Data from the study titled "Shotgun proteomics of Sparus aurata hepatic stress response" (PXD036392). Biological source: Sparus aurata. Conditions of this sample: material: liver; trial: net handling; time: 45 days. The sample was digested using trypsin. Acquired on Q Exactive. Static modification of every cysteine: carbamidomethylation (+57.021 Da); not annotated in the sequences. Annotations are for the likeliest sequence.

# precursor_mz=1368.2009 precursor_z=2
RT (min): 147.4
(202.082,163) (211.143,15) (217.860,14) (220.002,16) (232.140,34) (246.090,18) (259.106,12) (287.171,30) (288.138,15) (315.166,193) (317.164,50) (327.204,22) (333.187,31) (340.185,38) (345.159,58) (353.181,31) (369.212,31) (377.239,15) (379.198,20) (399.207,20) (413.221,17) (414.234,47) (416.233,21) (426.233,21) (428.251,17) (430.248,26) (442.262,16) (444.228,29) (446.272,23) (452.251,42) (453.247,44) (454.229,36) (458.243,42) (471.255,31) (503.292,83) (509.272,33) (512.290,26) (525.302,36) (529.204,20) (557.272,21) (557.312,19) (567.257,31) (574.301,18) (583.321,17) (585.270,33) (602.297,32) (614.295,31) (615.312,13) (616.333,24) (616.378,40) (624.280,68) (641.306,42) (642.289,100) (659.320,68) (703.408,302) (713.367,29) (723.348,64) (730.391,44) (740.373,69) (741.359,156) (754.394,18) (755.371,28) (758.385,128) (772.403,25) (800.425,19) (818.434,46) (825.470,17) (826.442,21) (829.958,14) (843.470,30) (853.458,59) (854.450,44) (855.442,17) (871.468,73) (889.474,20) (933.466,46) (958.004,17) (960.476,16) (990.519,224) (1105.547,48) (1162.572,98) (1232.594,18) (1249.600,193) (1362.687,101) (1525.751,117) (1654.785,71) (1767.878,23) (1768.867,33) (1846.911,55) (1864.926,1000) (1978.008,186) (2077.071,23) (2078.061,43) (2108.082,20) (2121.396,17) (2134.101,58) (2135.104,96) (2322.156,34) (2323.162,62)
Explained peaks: 232.140 -> y2 +GR, 333.187 -> y3 +T, 446.272 -> y4 +L, 503.292 -> y5 +G, 616.378 -> y6 +L, 703.408 -> y7 +S, 818.434 -> y8 +D, 889.474 -> y9 +A, 990.519 -> y10 +T, 1105.547 -> y11 +D, 1162.572 -> y12 +G, 1249.600 -> y13 +S, 1362.687 -> y14 +L, 1525.751 -> y15 +Y, 1654.785 -> y16 +E, 1767.878 -> y17 +L, 1864.926 -> y18 +P, 1978.008 -> y19 +I, 2077.071 -> y20 +V, 2134.101 -> y21 +G, 2322.156 -> y23 +GM, 202.082 -> b2 +SN, 315.166 -> b3 +L, 414.234 -> b4 +V, 471.255 -> b5 +G, 602.297 -> b6 +M, 659.320 -> b7 +G, 758.385 -> b8 +V, 871.468 -> b9 +I, 1846.911 -> b18, 800.425 -> y8-H2O, 453.247 -> b5-H2O, 454.229 -> b5-NH3, 585.270 -> b6-NH3, 641.306 -> b7-H2O, 642.289 -> b7-NH3, 740.373 -> b8-H2O, 741.359 -> b8-NH3, 853.458 -> b9-H2O, 854.450 -> b9-NH3, 287.171 -> a3, 574.301 -> a6, 730.391 -> a8, 843.470 -> a9, 211.143 -> internal IP, 246.090 -> internal GMG, 288.138 -> internal VGM, 327.204 -> internal NLV, 340.185 -> internal PLE, 345.159 -> internal VGMG, 616.333 -> internal PLEYL, 1768.867 -> y17 13C, 2078.061 -> y20 13C, 2135.104 -> y21 13C, 2323.162 -> y23 13C
Peptide call: SNLVGMGVIPLEYLSGDTADSLGLTGR
Match confidence: 99%
Next best: none
Explained intensity: 81%; Bonds covered: 24 of 26; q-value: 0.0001; Protein match: Cytoplasmic aconitate hydratase (ACO1, A0A671UBX0); Residues: 826-852